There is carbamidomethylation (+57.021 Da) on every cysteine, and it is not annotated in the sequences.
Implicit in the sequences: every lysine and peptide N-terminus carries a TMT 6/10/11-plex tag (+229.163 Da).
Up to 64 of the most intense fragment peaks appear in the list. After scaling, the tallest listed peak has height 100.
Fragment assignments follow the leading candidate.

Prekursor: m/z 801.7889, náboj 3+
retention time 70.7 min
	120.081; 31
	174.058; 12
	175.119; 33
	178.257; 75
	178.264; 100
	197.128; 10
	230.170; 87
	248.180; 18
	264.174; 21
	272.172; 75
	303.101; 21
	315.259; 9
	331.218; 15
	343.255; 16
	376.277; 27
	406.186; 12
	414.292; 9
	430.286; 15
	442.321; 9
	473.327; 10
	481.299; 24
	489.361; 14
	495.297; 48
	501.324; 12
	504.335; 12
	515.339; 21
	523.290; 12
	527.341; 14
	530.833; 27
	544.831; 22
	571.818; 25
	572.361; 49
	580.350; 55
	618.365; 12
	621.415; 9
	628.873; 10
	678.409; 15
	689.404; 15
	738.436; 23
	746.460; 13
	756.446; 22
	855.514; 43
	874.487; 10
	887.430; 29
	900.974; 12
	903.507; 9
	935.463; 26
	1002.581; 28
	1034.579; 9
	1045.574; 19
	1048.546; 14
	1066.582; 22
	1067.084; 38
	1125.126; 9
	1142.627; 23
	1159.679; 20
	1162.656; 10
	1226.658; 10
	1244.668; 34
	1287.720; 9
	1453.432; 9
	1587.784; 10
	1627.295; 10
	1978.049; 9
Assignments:
- 175.119: y1 +R
- 406.186: y3 +CA
- 935.463: y8
- 1048.546: y9 +L
- 1244.668: y11 +PV
- 343.255: b1 +L
- 495.297: b4++ +KEC
- 544.831: b5++ +V
- 580.350: b6++ +A
- 628.873: b7++ +P
- 678.409: b8++ +V
- 1226.658: y11-H2O
- 315.259: a1
- 230.170: whole tag
Proposed peptides:
* LKECVAPVLSVLTECAR [very high, 99%]
Theoretical neutral mass: 2402.3431 Da
Error: +0.7 ppm
Backbone bonds with an ion: 9 of 16
Precursor neutral mass: 2402.345 Da
Residues the ladder does not order: K2-C4, S10-E14, C15-A16

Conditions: Sampled organism(s): Cricetulus griseus. Cleavage enzyme: trypsin. Instrument: Orbitrap Fusion Lumos (fragmentation by HCD).